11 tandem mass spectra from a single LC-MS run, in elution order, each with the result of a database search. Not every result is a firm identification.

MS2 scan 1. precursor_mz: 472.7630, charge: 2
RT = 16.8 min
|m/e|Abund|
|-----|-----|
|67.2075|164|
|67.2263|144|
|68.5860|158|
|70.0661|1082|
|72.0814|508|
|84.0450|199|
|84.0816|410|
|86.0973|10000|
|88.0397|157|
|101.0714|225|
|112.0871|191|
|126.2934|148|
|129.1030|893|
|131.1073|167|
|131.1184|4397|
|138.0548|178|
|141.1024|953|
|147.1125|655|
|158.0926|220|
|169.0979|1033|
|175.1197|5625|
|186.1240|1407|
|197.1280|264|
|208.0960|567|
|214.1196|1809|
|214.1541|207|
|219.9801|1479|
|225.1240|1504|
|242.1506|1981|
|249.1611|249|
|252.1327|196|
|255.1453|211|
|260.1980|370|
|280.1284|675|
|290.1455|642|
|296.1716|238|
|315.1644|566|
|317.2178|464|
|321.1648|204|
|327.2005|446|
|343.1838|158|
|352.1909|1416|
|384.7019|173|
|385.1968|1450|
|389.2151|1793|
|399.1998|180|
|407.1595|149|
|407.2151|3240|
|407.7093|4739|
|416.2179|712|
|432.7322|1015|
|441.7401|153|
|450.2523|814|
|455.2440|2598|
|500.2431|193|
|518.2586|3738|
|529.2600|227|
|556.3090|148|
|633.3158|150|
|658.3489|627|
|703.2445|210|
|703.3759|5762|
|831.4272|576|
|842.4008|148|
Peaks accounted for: 175.12 (y1 +R), 290.15 (y2 +D), 389.22 (y3 +V), 518.26 (y4 +E), 703.38 (y5 +K[+57.0215]), 352.19 (y5++), 831.43 (y6 +Q), 416.22 (y6++), 242.15 (b2 +LQ), 556.31 (b4 +K[+57.0215]E), 158.09 (y1-NH3), 500.24 (y4-H2O), 343.18 (y5-H2O++), 407.22 (y6-H2O++), 407.71 (y6-NH3++), 225.12 (b2-NH3), 214.15 (a2), 315.16 (int K[+57.0215]E), 529.26 (int K[+57.0215]EVD), 72.08 (V immonium), 84.05 (E-H2O immonium), 86.10 (L/I immonium), 88.04 (D immonium), 101.07 (Q immonium), 112.09 (R-NH3 immonium)
Peptide: LQK[+57.0215]EVDR 0.75

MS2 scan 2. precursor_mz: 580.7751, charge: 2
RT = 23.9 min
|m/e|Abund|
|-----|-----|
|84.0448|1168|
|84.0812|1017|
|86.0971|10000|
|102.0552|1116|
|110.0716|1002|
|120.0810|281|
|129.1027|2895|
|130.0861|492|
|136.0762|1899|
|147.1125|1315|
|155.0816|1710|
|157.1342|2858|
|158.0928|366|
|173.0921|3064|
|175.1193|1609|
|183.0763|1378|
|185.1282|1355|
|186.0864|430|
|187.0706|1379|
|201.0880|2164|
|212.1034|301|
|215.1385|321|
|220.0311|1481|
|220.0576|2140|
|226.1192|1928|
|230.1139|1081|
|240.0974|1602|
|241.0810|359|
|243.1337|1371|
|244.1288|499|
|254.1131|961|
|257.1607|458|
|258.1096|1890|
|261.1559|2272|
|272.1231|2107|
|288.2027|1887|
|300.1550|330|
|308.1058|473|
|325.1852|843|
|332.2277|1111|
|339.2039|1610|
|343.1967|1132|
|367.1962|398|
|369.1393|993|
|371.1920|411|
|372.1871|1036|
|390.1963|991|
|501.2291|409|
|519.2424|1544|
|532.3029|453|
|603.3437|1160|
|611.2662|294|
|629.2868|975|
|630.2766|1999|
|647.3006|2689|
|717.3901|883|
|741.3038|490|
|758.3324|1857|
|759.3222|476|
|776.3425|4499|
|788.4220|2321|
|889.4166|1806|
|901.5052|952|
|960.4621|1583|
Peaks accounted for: 147.11 (y1 +K), 261.16 (y2 +N), 390.20 (y3 +E), 519.24 (y4 +E), 647.30 (y5 +Q), 776.34 (y6 +E), 889.42 (y7 +L), 960.46 (y8 +A), 201.09 (b2 +EA), 272.12 (b3 +A), 129.10 (y1-H2O), 130.09 (y1-NH3), 372.19 (y3-H2O), 501.23 (y4-H2O), 629.29 (y5-H2O), 630.28 (y5-NH3), 758.33 (y6-H2O), 759.32 (y6-NH3), 183.08 (b2-H2O), 254.11 (b3-H2O), 367.20 (b4-H2O), 102.06 (a1), 173.09 (a2), 244.13 (a3), 157.13 (int AL-CO), 185.13 (int AL), 215.14 (int LE-CO), 230.11 (int EQ-CO), 240.10 (int EQ-H2O), 243.13 (int LE), 258.11 (int EQ), 371.19 (int LEQ), 84.04 (E-H2O immonium), 84.08 (K-NH3 immonium), 86.10 (L/I immonium)
Peptide: EAALEQEENK 0.99
Calculated mass: 1159.5357 Da
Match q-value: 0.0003
Residues the ladder does not order: E1-A2

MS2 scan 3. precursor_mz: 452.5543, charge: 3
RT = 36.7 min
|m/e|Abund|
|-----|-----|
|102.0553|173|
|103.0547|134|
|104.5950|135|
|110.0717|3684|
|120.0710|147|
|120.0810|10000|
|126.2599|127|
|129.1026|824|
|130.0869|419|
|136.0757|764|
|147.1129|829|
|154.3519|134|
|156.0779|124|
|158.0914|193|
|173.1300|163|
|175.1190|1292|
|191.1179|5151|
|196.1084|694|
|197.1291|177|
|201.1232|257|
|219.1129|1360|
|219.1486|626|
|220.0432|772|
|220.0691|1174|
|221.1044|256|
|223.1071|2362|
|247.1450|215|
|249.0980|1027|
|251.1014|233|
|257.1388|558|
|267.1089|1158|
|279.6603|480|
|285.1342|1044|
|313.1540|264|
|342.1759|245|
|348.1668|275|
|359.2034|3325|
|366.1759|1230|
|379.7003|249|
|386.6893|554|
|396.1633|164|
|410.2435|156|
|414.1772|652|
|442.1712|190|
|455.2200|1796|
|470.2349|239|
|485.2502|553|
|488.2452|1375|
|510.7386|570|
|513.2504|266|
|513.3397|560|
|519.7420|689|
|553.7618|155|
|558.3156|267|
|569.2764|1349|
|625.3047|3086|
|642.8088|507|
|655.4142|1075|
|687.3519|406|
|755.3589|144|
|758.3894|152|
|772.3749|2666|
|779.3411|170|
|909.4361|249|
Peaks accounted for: 147.11 (y1 +K), 359.20 (y3 +PS[+27.9949]), 488.25 (y4 +E), 625.30 (y5 +H), 313.15 (y5++), 772.37 (y6 +F), 386.69 (y6++), 909.44 (y7 +H), 455.22 (y7++), 519.74 (y8++ +E), 569.28 (y9++ +V), 642.81 (y10++ +F), 219.11 (b2 +AF), 366.18 (b6++), 129.10 (y1-H2O), 130.09 (y1-NH3), 342.18 (y3-NH3), 470.23 (y4-H2O), 755.36 (y6-NH3), 510.74 (y8-H2O++), 191.12 (a2), 247.15 (int FV), 513.25 (int FVEH), 102.06 (E immonium), 110.07 (H immonium), 120.08 (F immonium)
Peptide: AFVEHFHEPS[+27.9949]K 0.90
Calculated mass: 1354.6306 Da
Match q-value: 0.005
Residues the ladder does not order: P9-S10

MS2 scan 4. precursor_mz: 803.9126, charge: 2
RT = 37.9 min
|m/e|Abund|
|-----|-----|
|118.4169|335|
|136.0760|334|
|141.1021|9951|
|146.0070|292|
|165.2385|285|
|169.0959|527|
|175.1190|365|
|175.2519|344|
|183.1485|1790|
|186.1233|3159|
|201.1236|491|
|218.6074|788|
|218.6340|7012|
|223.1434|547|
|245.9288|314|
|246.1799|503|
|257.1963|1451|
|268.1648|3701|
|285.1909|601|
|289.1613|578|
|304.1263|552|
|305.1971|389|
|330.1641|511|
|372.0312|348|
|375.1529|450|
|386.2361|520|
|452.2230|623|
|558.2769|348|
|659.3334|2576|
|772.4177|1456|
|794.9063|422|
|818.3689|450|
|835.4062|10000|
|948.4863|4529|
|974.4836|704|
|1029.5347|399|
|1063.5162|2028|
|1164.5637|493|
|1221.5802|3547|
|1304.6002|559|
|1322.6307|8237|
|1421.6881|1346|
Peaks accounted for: 175.12 (y1 +R), 289.16 (y3 +GG), 452.22 (y4 +Y), 835.41 (y8), 948.49 (y9 +I), 1063.52 (y10 +D), 1164.56 (y11 +T), 1221.58 (y12 +G), 1322.63 (y13 +T), 1421.69 (y14 +V), 285.19 (b2 +K[+57.0215]V), 386.24 (b3 +T), 659.33 (b6 +GTD), 772.42 (b7 +I), 818.37 (y8-NH3), 268.16 (b2-NH3), 257.20 (a2), 794.91 (p-H2O++), 201.12 (int VT), 330.16 (int TDI), 375.15 (int TGTD), 136.08 (Y immonium)
Peptide: K[+57.0215]VTGTDIPSAQYGGR 0.80; or [+57.0215]-KVTGTDIPSAQYGGR 0.10
The peaks do not settle the modification site.

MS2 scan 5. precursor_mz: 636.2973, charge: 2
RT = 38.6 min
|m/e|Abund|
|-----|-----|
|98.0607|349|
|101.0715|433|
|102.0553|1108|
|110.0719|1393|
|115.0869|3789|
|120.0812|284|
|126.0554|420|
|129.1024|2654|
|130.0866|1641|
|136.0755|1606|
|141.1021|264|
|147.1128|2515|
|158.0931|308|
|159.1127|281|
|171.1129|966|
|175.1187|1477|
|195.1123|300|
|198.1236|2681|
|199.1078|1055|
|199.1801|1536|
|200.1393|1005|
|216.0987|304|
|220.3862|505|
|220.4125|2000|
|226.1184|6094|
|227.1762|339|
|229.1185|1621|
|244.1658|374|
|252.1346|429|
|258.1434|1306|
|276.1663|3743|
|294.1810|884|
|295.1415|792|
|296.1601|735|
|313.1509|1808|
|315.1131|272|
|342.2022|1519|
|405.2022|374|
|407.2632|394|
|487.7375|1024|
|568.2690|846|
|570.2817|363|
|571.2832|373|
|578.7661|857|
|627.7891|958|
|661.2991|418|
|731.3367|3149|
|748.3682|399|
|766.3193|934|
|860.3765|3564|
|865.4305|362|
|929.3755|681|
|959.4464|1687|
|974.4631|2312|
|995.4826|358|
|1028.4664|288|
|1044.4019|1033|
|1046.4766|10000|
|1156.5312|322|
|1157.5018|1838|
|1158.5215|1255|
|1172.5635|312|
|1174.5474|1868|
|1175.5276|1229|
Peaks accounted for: 175.12 (y1 +R), 276.17 (y2 +T), 568.27 (y4 +YE), 731.34 (y5 +Y), 860.38 (y6 +E), 959.45 (y7 +V), 1046.48 (y8 +S), 226.12 (b2 +PQ), 313.15 (b3 +S), 158.09 (y1-NH3), 1028.47 (y8-H2O), 1156.53 (y9-H2O), 1157.50 (y9-NH3), 578.77 (y9-H2O++), 295.14 (b3-H2O), 198.12 (a2), 627.79 (p-NH3++), 216.10 (int QS), 229.12 (int VE), 101.07 (Q immonium), 102.06 (E immonium), 136.08 (Y immonium)
Peptide: PQSVEYYETR 0.99
Calculated mass: 1270.5830 Da
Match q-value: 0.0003
Residues the ladder does not order: P1-Q2, Y7-E8

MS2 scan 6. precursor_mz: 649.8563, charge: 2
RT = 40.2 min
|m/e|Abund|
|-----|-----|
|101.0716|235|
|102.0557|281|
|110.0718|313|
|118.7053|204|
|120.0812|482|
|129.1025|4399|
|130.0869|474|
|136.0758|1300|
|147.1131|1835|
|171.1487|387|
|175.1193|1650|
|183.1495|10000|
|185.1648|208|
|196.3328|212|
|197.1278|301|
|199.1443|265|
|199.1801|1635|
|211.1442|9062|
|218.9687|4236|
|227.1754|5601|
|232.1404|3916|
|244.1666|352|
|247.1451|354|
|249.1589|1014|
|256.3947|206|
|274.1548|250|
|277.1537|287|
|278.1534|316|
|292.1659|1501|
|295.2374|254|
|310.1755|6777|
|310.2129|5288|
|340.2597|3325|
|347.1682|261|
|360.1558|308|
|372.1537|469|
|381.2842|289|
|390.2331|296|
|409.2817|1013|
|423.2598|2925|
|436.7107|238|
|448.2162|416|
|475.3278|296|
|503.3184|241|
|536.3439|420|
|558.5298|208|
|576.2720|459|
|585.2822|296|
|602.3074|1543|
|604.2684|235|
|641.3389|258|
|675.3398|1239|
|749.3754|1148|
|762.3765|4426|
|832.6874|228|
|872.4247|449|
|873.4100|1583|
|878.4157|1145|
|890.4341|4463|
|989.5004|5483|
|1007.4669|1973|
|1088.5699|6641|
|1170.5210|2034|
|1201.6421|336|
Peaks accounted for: 175.12 (y1 +R), 232.14 (y2 +G), 347.17 (y3 +D), 448.22 (y4 +T), 576.27 (y5 +Q), 675.34 (y6 +V), 762.38 (y7 +S), 890.43 (y8 +Q), 989.50 (y9 +V), 1088.57 (y10 +V), 211.14 (b2 +PI), 310.21 (b3 +V), 409.28 (b4 +V), 872.42 (y8-H2O), 873.41 (y8-NH3), 436.71 (y8-H2O++), 183.15 (a2), 381.28 (a4), 641.34 (p-NH3++), 171.15 (int VV-CO), 199.14 (int VV), 101.07 (Q immonium)
Peptide: PIVVQSVQTDGR 0.99
Calculated mass: 1297.6990 Da
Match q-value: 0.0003
Residues the ladder does not order: P1-I2

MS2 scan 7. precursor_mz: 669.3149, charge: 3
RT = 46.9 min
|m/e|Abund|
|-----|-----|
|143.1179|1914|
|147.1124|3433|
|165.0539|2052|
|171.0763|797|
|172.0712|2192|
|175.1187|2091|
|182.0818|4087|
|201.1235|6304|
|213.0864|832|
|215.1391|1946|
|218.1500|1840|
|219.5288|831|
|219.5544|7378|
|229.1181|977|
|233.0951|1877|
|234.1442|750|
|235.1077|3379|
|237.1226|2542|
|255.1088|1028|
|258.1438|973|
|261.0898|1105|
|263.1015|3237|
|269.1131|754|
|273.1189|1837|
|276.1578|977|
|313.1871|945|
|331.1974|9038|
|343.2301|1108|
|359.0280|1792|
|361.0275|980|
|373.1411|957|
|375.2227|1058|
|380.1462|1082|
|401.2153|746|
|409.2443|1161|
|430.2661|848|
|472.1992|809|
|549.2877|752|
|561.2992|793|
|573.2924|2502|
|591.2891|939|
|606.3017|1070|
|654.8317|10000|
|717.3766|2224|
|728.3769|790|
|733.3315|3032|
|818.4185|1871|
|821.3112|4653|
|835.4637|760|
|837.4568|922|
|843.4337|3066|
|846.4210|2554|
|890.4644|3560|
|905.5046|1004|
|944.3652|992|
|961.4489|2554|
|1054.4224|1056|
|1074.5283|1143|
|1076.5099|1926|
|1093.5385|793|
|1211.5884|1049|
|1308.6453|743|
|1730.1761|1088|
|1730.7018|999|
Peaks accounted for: 147.11 (y1 +K), 218.15 (y2 +A), 837.46 (y8), 1211.59 (y12), 606.30 (y12++), 1308.65 (y13 +P), 654.83 (y13++), 172.07 (b2 +GN), 273.12 (b3 +T), 201.12 (y2-NH3), 255.11 (b3-H2O), 380.15 (int TYD), 472.20 (int PN[+0.9840]GTT)
Peptide: GNTYDFPN[+0.9840]GTTAHNSPLAK 0.75

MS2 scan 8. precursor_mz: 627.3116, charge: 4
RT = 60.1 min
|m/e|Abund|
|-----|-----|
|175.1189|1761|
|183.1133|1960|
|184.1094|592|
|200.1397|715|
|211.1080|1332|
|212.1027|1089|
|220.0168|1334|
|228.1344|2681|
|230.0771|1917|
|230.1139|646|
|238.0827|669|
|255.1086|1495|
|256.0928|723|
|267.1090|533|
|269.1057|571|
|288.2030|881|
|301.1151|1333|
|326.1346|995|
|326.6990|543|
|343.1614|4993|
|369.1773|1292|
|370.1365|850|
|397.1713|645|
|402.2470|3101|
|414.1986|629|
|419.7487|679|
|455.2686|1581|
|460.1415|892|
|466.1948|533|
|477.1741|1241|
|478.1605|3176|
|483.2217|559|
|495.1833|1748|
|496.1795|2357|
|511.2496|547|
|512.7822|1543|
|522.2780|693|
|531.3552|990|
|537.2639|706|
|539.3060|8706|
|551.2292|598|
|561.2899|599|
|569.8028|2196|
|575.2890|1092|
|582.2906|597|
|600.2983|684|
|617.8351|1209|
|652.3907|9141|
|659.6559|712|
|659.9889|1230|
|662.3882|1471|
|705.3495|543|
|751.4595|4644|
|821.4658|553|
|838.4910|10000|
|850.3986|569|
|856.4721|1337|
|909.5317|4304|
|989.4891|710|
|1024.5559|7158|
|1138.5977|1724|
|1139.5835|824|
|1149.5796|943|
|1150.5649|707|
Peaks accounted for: 531.36 (y5), 662.39 (y6 +M), 856.47 (y8 +GH), 705.35 (y13++), 659.66 (y18+++), 230.11 (b2 +QT), 212.10 (b2-H2O), 659.99 (y18+++ 13C)
Peptide: QTLWGLEHMHEMGVGHMGLTIK at M+1 0.85
Calculated mass: 2504.2127 Da
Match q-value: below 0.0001
Residues the ladder does not order: Q1-T2, L3-W4, G5-M9, H10-V14, G15-H16, G18-K22

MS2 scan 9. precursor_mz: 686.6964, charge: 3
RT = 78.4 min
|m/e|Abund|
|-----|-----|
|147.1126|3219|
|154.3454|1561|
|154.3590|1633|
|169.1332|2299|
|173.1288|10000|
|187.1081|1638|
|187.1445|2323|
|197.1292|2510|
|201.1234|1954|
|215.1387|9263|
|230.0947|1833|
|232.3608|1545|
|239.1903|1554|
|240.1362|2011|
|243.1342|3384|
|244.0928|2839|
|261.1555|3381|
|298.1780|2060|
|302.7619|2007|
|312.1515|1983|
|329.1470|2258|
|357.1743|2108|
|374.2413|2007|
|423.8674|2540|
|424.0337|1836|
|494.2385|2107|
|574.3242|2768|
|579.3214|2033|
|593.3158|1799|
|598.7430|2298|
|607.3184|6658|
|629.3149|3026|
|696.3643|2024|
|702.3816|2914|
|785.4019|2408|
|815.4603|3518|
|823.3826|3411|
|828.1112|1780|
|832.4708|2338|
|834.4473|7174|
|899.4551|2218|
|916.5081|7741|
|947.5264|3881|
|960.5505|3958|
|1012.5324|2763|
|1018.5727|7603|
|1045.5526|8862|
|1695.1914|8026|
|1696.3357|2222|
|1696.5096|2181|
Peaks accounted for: 147.11 (y1 +K), 261.16 (y2 +N), 374.24 (y3 +L), 574.32 (y5 +EA), 702.38 (y6 +Q), 815.46 (y7 +L), 916.51 (y8 +T), 1045.55 (y9 +E), 187.11 (b2 +VS), 629.31 (b6), 785.40 (b8 +VG), 899.46 (b9 +N), 1012.53 (b10 +I), 329.15 (int QEA), 357.17 (int NIE)
Peptide: VSLEEAVGNIETLQEALNK at M+1 0.99
Calculated mass: 2056.0688 Da
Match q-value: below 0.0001
Residues the ladder does not order: V1-S2, L3-A6, V7-G8, E15-A16

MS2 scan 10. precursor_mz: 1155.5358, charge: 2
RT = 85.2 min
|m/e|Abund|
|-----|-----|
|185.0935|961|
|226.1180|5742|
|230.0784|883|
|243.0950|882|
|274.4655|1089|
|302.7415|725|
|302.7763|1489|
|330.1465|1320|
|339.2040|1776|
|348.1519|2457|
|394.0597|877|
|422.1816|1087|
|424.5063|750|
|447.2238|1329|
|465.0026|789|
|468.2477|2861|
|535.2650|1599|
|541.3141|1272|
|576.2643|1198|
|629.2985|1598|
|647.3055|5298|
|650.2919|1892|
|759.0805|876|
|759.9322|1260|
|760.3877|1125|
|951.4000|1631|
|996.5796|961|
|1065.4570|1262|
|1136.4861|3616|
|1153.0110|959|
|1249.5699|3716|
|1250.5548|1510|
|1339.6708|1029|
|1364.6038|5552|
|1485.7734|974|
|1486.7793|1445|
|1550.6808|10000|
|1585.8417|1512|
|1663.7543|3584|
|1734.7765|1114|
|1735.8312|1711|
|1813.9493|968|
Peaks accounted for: 422.18 (y3 +SC[+57.0215]R), 535.27 (y4 +I), 650.29 (y5 +D), 951.40 (y7 +WD), 1065.46 (y8 +N), 1136.49 (y9 +A), 1249.57 (y10 +I), 1364.60 (y11 +D), 1550.68 (y12 +W), 1663.75 (y13 +I), 1734.78 (y14 +A), 185.09 (b2 +PS), 348.15 (b3 +Y), 447.22 (b4 +V), 576.26 (b5 +E), 647.31 (b6 +A), 760.39 (b7 +I), 330.15 (b3-H2O), 629.30 (b6-H2O)
Peptide: PSYVEAIWDIANWDDISC[+57.0215]R 0.99
Calculated mass: 2309.0423 Da
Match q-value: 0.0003
Residues the ladder does not order: P1-S2, W13-D14, S17-R19

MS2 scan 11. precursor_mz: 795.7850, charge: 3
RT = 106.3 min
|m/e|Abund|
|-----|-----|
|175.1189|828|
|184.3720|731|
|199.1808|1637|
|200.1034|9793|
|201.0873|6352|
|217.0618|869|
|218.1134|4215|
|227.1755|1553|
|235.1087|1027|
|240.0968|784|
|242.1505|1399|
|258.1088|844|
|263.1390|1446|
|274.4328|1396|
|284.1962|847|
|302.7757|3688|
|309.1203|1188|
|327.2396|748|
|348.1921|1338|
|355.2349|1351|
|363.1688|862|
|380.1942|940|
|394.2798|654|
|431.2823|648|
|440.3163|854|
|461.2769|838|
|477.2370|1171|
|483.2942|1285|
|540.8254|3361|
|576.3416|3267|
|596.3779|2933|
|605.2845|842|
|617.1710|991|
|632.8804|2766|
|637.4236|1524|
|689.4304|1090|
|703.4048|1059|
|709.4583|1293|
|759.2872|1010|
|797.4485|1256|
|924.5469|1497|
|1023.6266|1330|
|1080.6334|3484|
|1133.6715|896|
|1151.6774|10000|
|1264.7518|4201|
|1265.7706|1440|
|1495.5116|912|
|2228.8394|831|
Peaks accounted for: 218.11 (y2 +QA), 227.18 (b2 +LI), 284.20 (b3 +G), 355.23 (b4 +A), 596.38 (b7 +LGA), 709.46 (b8 +I), 924.55 (b11 +TGG), 1023.63 (b12 +V), 1080.63 (b13 +G), 1151.68 (b14 +A), 1264.75 (b15 +L), 200.10 (y2-H2O), 201.09 (y2-NH3), 1133.67 (b14-H2O), 199.18 (a2), 327.24 (a4), 235.11 (int YA), 240.10 (int EQ-H2O), 242.15 (int IGA), 258.11 (int EQ), 348.19 (int IYA), 461.28 (int ALIY), 477.24 (int YALE)
Peptide: LIGALGAITGGVGALIYALEQSVQA 0.90
Calculated mass: 2384.3315 Da
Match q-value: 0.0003
Residues the ladder does not order: L5-A7, T9-G11, I16-V23, Q24-A25

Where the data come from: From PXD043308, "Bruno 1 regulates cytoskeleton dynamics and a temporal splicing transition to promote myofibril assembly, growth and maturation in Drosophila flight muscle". Sample from Drosophila melanogaster. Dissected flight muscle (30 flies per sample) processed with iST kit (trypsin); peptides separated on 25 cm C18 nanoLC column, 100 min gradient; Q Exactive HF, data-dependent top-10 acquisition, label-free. Conditions of this sample: material: flight muscle. Digestion enzyme: trypsin. The peptide ions were fragmented by HCD; the mass spectrometer was Q Exactive HF.